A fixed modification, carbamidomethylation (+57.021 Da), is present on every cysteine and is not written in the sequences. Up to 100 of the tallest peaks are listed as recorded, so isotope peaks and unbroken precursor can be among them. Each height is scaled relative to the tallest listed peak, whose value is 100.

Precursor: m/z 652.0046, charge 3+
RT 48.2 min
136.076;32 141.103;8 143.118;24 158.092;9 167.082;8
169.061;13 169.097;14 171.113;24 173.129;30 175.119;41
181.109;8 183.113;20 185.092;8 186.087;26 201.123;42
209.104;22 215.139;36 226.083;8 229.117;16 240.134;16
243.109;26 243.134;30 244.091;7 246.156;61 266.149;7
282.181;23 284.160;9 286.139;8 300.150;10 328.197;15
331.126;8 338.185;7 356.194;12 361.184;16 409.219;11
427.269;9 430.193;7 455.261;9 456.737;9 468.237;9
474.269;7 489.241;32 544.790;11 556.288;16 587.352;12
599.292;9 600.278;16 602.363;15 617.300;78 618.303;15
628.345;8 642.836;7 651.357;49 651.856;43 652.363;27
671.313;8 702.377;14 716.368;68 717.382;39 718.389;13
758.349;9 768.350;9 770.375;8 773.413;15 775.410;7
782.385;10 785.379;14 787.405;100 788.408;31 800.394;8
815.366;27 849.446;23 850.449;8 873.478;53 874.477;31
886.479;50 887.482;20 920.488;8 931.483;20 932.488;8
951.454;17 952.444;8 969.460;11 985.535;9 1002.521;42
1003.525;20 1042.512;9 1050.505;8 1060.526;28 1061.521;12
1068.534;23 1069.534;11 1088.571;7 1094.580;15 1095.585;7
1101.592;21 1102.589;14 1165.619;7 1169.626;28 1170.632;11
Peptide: GQGIVSNEPSVVAVQQDAR (secure)
Modifications: none | Molecular formula: C81H136N26O30 | Theoretical neutral mass: 1952.9916 Da | Precursor error: +0.2 ppm | Explained intensity: 48% | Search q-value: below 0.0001 | Source protein: Cell shape-determining protein MreB (mreB, A0A7Y4M679) | Precursor neutral mass: 1952.992 Da
Labelled peaks: 143.118 internal-GI-28, 158.092 a2, 167.082 internal-PS-18, 169.061 b2-17, 171.113 internal-GI, 175.119 y1, 185.092 internal-PS, 186.087 b2, 226.083 b3-17, 243.109 b3, 244.091 internal-NE, 246.156 y2, 266.149 internal-PSV-18, 284.160 internal-PSV, 300.150 y5-18^2, 328.197 a4, 331.126 internal-SNE, 338.185 b4-18, 356.194 b4, 361.184 y3, 427.269 a5, 430.193 internal-VSNE, 455.261 b5, 489.241 y4, 599.292 y5-18, 600.278 y5-17, 617.300 y5, 618.303 y5 isotope, 716.368 y6, 768.350 b8-17, 770.375 y7-17, 785.379 b8, 787.405 y7, 788.408 y7 isotope, 886.479 y8, 887.482 y8 isotope, 951.454 b10-18, 952.444 b10-17, 969.460 b10, 985.535 y9, 1068.534 b11, 1069.534 b11 isotope, 1169.626 y11, 1170.632 y11 isotope
Probable second peptide in the scan: LEEGTADLDALR (2+), giving 243.134 b2, 474.269 y4, 587.352 y5, 702.377 y6, 773.413 y7, 931.483 y9, 1060.526 y10

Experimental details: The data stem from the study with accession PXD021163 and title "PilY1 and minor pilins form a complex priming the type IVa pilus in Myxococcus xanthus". The sample derives from Myxococcus xanthus DK 1622. The protease used was trypsin. MS/MS acquired on Q Exactive.